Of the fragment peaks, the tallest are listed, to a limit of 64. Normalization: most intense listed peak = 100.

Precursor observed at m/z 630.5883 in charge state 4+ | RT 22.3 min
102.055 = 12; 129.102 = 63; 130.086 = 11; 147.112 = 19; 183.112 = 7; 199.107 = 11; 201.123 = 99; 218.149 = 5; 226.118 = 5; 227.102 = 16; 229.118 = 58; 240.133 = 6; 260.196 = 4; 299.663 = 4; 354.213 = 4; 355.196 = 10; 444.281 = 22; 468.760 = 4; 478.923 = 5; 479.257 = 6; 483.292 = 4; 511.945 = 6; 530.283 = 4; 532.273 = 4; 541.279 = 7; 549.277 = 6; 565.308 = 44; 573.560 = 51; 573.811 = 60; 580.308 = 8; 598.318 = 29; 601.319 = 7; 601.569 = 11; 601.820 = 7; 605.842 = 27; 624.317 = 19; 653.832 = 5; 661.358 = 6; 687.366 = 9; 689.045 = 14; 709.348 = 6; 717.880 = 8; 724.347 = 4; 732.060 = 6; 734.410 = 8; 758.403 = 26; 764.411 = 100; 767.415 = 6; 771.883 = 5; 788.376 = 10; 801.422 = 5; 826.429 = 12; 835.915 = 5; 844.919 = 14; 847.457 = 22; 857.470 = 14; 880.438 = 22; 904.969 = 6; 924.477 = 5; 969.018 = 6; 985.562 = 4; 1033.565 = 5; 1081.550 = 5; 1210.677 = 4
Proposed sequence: VEPEKKDPEKEPQKVANEPSLK
Probability: 0.99
Modifications: none; Theoretical neutral mass: 2518.3279 Da; Precursor error: -1.5 ppm; Matched intensity: 79%; Bonds covered: 15 of 21; Taxon: Homo sapiens; Observed mass: 2518.324 Da; Stretches of unproven order: V1-E2, P8-E9, K10-E11, P12-Q13, N17-E18, P19-S20
Matched peaks: 102.055 Imm-E; 129.102 y1-H2O+; 130.086 y1-NH3+; 147.112 y1+; 199.107 int(EP-CO); 201.123 a2+; 226.118 int(PQ); 227.102 int(EP); 229.118 b2+; 260.196 y2+; 354.213 int(PQK); 355.196 int(PEK); 444.281 y4+; 483.292 int(PEKK); 565.308 y15+++; 573.560 y20++++; 573.811 y20++++ isotope; 598.318 int(PEKKD); 605.842 y11++; 661.358 y12-H2O++; 687.366 y6+; 689.045 y18+++; 709.348 int(PEKEPQ); 732.060 y19+++; 734.410 y13++; 758.403 y7+; 764.411 y20+++; 826.429 b7+; 847.457 y15++; 857.470 y8+; 904.969 y16++; 969.018 y17++; 985.562 y9+; 1210.677 y11+

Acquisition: Derived from Homo sapiens. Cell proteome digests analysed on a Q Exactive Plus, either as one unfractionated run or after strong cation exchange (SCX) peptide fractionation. Sample conditions: method: strong cation exchange fractionation; extract: strong cation exchange peptide fraction; fraction: SCX fraction 5. Protein digestion was performed with trypsin. Peptide fragmentation: HCD.